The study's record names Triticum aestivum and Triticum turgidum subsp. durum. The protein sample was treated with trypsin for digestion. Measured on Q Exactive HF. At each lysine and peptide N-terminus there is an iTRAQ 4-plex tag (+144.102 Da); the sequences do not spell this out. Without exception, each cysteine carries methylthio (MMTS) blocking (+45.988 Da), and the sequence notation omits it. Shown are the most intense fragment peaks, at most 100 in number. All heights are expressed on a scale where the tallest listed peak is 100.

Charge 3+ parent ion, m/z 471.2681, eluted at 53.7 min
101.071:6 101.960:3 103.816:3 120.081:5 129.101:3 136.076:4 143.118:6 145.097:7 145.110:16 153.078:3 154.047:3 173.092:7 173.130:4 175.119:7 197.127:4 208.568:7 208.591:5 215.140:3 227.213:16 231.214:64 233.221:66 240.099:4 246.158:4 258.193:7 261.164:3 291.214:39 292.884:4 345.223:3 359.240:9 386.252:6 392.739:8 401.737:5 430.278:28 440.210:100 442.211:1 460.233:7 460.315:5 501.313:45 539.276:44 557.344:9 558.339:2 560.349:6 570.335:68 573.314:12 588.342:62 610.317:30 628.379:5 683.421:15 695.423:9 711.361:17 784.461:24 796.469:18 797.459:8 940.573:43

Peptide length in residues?
It contains 11 residues.

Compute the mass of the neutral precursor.
1410.782 Da, from (m/z − 1.00728) × 3.

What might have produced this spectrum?
LTAASITAVCK
Chance of being right: 99%

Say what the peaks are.
ion	m/z
y1	291.21
y2	440.21
y3	539.28
y4	610.32
y5	711.36
b1	258.19
b2	359.24
b3	430.28
b4	501.31
b5	588.34
b5-H2O	570.34
b6-H2O	683.42
b7-H2O	784.46
a5	560.35
internal TA-CO	145.10
internal TA	173.09
internal IT-H2O	197.13
internal IT	215.14
cleaved tag	145.11

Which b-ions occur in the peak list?
b1, b2, b3, b4 and b5.

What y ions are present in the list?
y1, y2, y3, y4 and y5.

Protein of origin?
Bifunctional inhibitor/plant lipid transfer protein/seed storage helical domain-containing protein (TRITD_3Av1G028060, A0A9R0VGD2, Triticum turgidum), residues 120 to 130; number of other genes with the same peptide: 14.

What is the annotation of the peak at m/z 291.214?
For m/z 291.214, the assignment is y1: the last residue (K), charge 1+.